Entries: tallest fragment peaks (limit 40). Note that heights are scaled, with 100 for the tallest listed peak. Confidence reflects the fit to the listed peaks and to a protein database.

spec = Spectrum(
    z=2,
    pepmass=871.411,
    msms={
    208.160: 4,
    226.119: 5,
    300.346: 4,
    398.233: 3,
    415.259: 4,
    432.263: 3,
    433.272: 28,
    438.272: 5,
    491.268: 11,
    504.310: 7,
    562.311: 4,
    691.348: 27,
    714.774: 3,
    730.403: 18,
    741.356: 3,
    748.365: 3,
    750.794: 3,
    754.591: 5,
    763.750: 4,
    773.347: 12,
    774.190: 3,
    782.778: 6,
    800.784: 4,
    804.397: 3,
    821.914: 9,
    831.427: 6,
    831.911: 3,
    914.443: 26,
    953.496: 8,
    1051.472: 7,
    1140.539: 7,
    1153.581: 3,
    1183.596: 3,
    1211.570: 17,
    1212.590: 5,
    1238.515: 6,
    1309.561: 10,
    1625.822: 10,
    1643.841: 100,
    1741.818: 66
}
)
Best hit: R(+6)VNDAEPGS(ph)PEAPQGK(+4) (99%)
Molecular formula: C62[13C]6H107[2H]4N22O29P | Calculated monoisotopic mass: 1740.8077 Da | Matched intensity: 57% | Bonds covered: 7 of 15 | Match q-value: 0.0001 | Species: Homo sapiens | Measured neutral mass: 1740.807 Da | Order not shown by the fragments: R1-D4, P7-S9, P10-E11, P13-Q14, G15-K16
Explained peaks:
208.160: y2
226.119: PQ internal
415.259: y4-H2O
433.272: y4
491.268: b4
504.310: y5
562.311: b5
691.348: b6
730.403: y7
741.356: y15-H3PO4++
914.443: b9-H3PO4
953.496: y10-H3PO4
1051.472: y10
1140.539: b11-H3PO4
1153.581: y12-H3PO4
1211.570: b12-H3PO4
1238.515: b11
1309.561: b12
1741.818: prec

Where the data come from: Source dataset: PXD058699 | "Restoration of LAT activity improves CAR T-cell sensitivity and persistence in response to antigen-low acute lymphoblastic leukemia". The origin of the sample is Homo sapiens. Cleavage enzyme: trypsin. The instrument in this experiment was Q Exactive HF-X. Processing: isotope clusters collapsed and converted to charge 1; other peaks left as measured.